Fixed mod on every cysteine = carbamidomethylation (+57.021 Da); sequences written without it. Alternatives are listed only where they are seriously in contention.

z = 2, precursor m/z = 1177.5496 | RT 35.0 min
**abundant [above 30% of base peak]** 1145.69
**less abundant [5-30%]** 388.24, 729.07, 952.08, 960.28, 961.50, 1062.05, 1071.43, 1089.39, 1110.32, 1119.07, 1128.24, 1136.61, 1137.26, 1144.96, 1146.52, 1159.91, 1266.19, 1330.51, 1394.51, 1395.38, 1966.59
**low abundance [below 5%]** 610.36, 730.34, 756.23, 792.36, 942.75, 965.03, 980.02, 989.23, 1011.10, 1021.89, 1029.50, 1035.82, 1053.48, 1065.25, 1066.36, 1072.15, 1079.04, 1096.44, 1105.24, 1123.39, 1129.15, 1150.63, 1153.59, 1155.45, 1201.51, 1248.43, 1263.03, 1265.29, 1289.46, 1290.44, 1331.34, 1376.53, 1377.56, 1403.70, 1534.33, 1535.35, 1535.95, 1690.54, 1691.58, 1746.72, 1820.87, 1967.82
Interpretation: SGKDGVM[Oxidation]EMNSIEPAKETTTNV
Match confidence: favoured
Other possibilities: SGKDGVMEM[Oxidation]NSIEPAKETTTNV (outside chance)
From protein: Solute carrier family 2, facilitated glucose transporter member 3 (SLC2A3, P11169)
Organism: Homo sapiens
Assigned peaks under the best match: 960.28 -> y9, 1062.05 -> b20++, 1065.25 -> b10, 1066.36 -> b10 isotope, 1071.43 -> y10-H2O, 1089.39 -> y10, 1119.07 -> b21++, 1248.43 -> b12-NH3, 1265.29 -> b12, 1289.46 -> y12, 1376.53 -> b13-H2O, 1377.56 -> b13-H2O isotope, 1394.51 -> b13, 1395.38 -> b13 isotope, 1403.70 -> y13, 1690.54 -> b16, 1691.58 -> b16 isotope, 1966.59 -> y18

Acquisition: The sample material stems from Homo sapiens. Conditions of this sample: material: cultured cells; health: colorectal cancer; mixed cell lines: SW480 (non-metastatic) and SW620 (metastatic). Protease used: trypsin. The mass spectrometer was LTQ Orbitrap Velos. The fragment scans are low resolution (about ±0.5 m/z).